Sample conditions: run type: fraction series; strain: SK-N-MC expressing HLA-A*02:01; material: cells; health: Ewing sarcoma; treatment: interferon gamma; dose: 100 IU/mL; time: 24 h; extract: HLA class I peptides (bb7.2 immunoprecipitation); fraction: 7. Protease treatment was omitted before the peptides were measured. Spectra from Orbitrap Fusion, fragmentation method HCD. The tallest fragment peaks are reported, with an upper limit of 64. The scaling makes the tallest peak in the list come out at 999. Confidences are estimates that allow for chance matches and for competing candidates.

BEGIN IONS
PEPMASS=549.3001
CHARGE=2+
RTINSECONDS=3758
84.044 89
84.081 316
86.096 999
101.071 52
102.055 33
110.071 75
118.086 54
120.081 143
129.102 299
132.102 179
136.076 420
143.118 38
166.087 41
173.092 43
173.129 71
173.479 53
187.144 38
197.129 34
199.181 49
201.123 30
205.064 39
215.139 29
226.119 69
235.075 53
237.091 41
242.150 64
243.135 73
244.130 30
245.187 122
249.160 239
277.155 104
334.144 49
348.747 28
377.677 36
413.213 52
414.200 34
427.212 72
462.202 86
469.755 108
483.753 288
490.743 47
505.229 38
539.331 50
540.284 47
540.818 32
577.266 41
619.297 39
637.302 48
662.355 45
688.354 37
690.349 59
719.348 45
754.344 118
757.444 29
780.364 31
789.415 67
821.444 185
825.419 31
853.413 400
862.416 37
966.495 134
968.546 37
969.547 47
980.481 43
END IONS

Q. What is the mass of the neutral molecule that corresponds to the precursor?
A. The m/z less the proton mass (1.00728), all multiplied by 2, is 1096.586 Da.

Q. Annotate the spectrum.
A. imm(K-17) 84.081, imm(L/I) 86.096, y1 132.102, imm(Y) 136.076, internal SM[Oxidation] 235.075, internal DK 244.130, y2 245.187, a2 249.160, b2 277.155, internal SM[Oxidation]V 334.144, b6^2 377.677, b7^2 427.212, b8^2 483.753, b6-64 690.349, b6 754.344, y7-64 757.444, b7-64 789.415, y7 821.444, a7 825.419, b7 853.413, b8 966.495

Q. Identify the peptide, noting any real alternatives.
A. YLDKSM[Oxidation]VLL
Est. probability: 95%